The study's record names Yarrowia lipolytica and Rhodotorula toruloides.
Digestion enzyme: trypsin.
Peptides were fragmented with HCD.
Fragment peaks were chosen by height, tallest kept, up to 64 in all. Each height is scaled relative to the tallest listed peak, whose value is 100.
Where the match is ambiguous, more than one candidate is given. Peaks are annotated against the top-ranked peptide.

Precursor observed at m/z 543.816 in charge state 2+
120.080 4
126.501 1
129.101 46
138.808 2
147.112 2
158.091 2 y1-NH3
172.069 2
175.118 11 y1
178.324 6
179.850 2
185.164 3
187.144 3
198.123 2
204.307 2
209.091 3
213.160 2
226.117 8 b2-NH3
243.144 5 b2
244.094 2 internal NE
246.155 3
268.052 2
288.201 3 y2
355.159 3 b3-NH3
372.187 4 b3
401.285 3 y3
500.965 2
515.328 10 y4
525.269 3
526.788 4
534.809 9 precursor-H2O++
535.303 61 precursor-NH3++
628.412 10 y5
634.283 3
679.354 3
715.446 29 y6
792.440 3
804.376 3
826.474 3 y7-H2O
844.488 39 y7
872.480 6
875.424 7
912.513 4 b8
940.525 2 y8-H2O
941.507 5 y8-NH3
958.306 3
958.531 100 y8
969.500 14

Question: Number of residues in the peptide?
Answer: 9 residues long.

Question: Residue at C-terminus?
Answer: That is arginine (R).

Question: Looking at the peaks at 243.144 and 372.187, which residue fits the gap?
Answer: The spacing of 129.043 matches glutamate (E), whose residue mass is 129.043.

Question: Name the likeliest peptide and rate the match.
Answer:
  KNESLNLLR [99%]

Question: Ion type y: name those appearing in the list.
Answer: y1, y2, y3, y4, y5, y6, y7 and y8.